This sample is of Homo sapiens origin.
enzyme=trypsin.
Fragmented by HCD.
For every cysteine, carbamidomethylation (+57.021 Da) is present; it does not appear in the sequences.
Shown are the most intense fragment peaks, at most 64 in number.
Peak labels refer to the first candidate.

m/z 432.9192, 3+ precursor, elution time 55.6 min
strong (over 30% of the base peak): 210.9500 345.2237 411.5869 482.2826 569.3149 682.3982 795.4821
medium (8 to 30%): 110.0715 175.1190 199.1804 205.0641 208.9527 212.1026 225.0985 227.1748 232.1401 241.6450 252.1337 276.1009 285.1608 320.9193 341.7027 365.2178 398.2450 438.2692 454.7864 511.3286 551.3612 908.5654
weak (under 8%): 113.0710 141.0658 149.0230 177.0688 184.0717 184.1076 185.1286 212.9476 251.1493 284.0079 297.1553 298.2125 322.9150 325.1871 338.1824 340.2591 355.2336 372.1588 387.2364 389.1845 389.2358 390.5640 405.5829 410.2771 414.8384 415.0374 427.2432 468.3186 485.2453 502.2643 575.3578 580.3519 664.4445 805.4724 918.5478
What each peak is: 175.1190 = y1 +R; 232.1401 = y2 +G; 345.2237 = y3 +L; 482.2826 = y4 +H; 241.6450 = y4^2; 569.3149 = y5 +S; 285.1608 = y5^2; 682.3982 = y6 +L; 341.7027 = y6^2; 795.4821 = y7 +L; 398.2450 = y7^2; 908.5654 = y8 +L; 454.7864 = y8^2; 511.3286 = y9^2 +L; 575.3578 = y11^2 +GA; 205.0641 = b2 +M[Oxidation]G; 276.1009 = b3 +A; 389.1845 = b4 +L; 502.2643 = b5 +L; 389.2358 = y7-H2O^2; 141.0658 = b2-CH4SO; 212.1026 = b3-CH4SO; 325.1871 = b4-CH4SO; 438.2692 = b5-CH4SO; 177.0688 = a2; 411.5869 = precursor-CH4SO^3; 427.2432 = precursor-NH3^3; 185.1286 = int AL; 199.1804 = int LL-CO; 225.0985 = int SH; 227.1748 = int LL; 251.1493 = int HL; 298.2125 = int ALL; 338.1824 = int LSH; 340.2591 = int LLL; 355.2336 = int GALL; 110.0715 = H immonium
ID: M[Oxidation]GALLLLSHLGR, probability 99%
Intensity explained: 76% | Cleavages seen: 11 of 11 | Precursor neutral mass: 1295.736 Da | Residues the ladder does not order: none